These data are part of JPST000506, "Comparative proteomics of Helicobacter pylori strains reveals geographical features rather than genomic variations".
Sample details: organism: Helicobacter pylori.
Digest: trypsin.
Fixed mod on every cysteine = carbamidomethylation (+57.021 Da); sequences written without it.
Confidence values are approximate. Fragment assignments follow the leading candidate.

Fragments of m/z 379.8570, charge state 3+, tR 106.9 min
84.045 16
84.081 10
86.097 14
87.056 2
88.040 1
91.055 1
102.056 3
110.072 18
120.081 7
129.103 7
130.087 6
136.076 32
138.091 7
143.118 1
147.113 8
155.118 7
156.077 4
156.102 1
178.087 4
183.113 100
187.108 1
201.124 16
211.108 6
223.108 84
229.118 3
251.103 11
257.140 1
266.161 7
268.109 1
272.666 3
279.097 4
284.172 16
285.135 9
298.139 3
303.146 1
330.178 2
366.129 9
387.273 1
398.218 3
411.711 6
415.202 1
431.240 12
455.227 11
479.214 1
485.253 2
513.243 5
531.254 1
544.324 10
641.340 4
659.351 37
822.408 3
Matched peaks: {"147.113": "y1", "284.172": "y2", "431.240": "y3", "544.324": "y4", "272.666": "y4 2+", "659.351": "y5", "330.178": "y5 2+", "822.408": "y6", "411.711": "y6 2+", "455.227": "y7 2+", "229.118": "b2", "479.214": "b4", "129.103": "y1-H2O", "130.087": "y1-NH3", "266.161": "y2-H2O", "641.340": "y5-H2O", "211.108": "b2-H2O", "298.139": "b3-H2O", "102.056": "a1", "201.124": "a2", "187.108": "int. VS", "223.108": "int. SY-CO", "251.103": "int. SY", "257.140": "int. FH-CO", "279.097": "int. YD", "285.135": "int. FH", "366.129": "int. SYD", "398.218": "int. LFH", "513.243": "int. DLFH", "84.045": "Imm-E-H2O", "84.081": "Imm-K-NH3", "86.097": "Imm-L/I", "88.040": "Imm-D", "110.072": "Imm-H", "120.081": "Imm-F", "136.076": "Imm-Y"}
Best match: EVSYDLFHK
Est. probability: 99%
Mods: none
Calculated monoisotopic mass: 1136.5502 Da
Matched intensity: 74%
Taxon: Helicobacter pylori
Order not fixed by the main ion series: E1-V2